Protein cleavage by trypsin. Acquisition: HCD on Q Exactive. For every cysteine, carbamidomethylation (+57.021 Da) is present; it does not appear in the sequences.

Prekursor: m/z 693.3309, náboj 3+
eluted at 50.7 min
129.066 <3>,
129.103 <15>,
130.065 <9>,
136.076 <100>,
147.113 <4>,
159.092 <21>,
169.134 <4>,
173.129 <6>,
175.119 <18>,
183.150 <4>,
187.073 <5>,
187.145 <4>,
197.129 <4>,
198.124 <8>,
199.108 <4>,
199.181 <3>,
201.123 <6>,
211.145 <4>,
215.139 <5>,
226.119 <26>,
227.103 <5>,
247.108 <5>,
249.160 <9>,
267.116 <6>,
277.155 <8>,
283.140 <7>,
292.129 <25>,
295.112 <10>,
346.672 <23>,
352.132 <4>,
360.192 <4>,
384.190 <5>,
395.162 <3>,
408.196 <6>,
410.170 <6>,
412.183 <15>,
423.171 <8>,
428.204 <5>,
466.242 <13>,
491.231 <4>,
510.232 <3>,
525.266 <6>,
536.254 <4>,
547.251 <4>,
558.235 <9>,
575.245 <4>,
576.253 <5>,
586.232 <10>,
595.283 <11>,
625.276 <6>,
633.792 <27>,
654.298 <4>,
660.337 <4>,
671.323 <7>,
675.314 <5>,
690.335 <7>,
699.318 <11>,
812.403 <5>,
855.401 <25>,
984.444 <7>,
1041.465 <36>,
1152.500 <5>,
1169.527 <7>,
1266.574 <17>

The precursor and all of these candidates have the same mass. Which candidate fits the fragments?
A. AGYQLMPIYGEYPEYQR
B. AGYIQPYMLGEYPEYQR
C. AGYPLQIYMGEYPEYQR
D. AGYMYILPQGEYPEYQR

D

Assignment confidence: 99%
Interpreted peaks: {"b2": 129.07, "Y immonium": 136.08, "y1": 175.12, "int LP-CO": 183.15, "int GE": 187.07, "int PQ-CO": 198.12, "int PE-CO": 199.11, "int LP": 211.15, "int PQ": 226.12, "int PE": 227.10, "int YI-CO": 249.16, "int YM-CO": 267.12, "int YI": 277.16, "int PQG": 283.14, "b3": 292.13, "int YM": 295.11, "y5++": 346.67, "int GYM": 352.13, "int MYI": 408.20, "int PQGE": 412.18, "b4": 423.17, "y6++": 428.20, "y3": 466.24, "a5": 558.24, "int PQGEY": 575.25, "b5": 586.23, "y4": 595.28, "y10-NH3++": 625.28, "y10++": 633.79, "a6": 671.32, "y5-NH3": 675.31, "y11++": 690.34, "b6": 699.32, "b7": 812.40, "y6": 855.40, "y7": 984.44, "y8": 1041.47, "y9-NH3": 1152.50, "y9": 1169.53, "y10": 1266.57}